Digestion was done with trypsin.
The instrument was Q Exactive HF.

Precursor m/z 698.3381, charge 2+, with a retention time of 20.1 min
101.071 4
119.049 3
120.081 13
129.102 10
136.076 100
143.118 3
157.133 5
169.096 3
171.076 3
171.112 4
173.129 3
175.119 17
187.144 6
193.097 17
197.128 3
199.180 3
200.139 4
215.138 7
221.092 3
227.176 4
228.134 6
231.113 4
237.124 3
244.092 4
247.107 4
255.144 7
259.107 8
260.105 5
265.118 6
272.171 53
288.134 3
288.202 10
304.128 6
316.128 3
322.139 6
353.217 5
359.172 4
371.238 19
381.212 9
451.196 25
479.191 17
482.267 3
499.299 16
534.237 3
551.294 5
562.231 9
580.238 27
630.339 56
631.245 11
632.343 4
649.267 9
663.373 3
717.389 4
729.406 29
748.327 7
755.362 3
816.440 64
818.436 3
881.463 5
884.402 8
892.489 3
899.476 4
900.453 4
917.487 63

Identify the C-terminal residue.
Arginine (R).

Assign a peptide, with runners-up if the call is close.
(pyro)-QFGYTSVMQVPR
P(correct): 99%
Not ruled out: nothing close

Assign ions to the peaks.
{"136.08": "imm. Y", "816.44": "y7", "917.49": "y8", "630.34": "y5", "272.17": "y2", "729.41": "y6", "580.24": "b5", "451.20": "a4", "371.24": "y3", "193.10": "int GY-CO", "175.12": "y1", "479.19": "b4", "499.30": "y4", "120.08": "imm. F", "562.23": "b5-H2O", "649.27": "b6-H2O", "259.11": "b2", "255.14": "y2-NH3", "748.33": "b7-H2O", "322.14": "int GYT", "228.13": "int QV", "265.12": "int YT", "304.13": "int GYT-H2O", "260.11": "int MQ", "899.48": "y8-H2O", "900.45": "y8-NH3", "247.11": "int YT-H2O", "101.07": "imm. Q", "200.14": "int QV-CO", "231.11": "a2", "359.17": "int VMQ", "221.09": "int GY", "197.13": "int VP", "316.13": "b3", "288.13": "a3", "482.27": "y4-NH3", "237.12": "int YT-CO"}

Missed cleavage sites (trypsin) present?
No, none.

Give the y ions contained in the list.
y1, y2, y3, y4, y5, y6, y7 and y8.

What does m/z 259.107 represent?
The annotation at m/z 259.107 is b2, which stands for the first 2 residues (QF), charge 1+.

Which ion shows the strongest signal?
You are looking at imm. Y at m/z 136.076, which corresponds to the immonium ion of tyrosine.